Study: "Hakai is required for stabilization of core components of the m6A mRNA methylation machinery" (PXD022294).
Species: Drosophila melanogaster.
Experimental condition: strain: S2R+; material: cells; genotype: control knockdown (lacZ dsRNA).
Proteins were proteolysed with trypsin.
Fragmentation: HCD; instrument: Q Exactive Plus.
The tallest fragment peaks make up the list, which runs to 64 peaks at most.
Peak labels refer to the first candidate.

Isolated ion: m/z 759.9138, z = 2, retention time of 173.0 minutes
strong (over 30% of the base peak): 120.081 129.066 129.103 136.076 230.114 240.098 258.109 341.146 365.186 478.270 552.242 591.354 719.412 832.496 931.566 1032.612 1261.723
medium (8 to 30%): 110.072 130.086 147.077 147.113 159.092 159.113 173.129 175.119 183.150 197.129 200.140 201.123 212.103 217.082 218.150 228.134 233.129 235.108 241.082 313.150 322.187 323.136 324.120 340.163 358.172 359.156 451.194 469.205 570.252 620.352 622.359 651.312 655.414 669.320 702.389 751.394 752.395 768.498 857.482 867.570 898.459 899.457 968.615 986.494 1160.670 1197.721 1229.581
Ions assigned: y_1 +K = 147.113; y_2 +A = 218.150; y_3 +M(ox) = 365.186; y_4 +L = 478.270; y_5 +L = 591.354; y_6 +Q = 719.412; y_7 +L = 832.496; y_8 +V = 931.566; y_9 +T = 1032.612; y_10 +Q = 1160.670; y_11 +T = 1261.723; b_2 +EQ = 258.109; b_3 +T = 359.156; y_1-H2O = 129.103; y_1-NH3 = 130.086; y_2-H2O = 200.140; y_2-NH3 = 201.123; y_6-CH4SO = 655.414; y_6-NH3 = 702.389; y_7-CH4SO = 768.498; y_8-CH4SO = 867.570; y_9-CH4SO = 968.615; y_11-CH4SO = 1197.721; y_11-H2O^2 = 622.359; b_2-H2O = 240.098; b_2-NH3 = 241.082; b_3-H2O = 341.146; b_4-H2O = 469.205; b_5-H2O = 570.252; b_6-H2O = 669.320; a_2 = 230.114; parent-NH3^2 = 751.394; internal QTQ-H2O = 340.163; internal QTQ = 358.172
Peptide call: EQTQTVLQLLM(ox)AK (confidence 0.99)
Elemental formula: C65H115N17O22S; Theoretical neutral mass: 1517.8123 Da; Matched intensity: 63%; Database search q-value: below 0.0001; Protein: E3 ubiquitin-protein ligase listerin (Ltn1, Q9VW09); Residues: 129-141; Observed mass: 1517.813 Da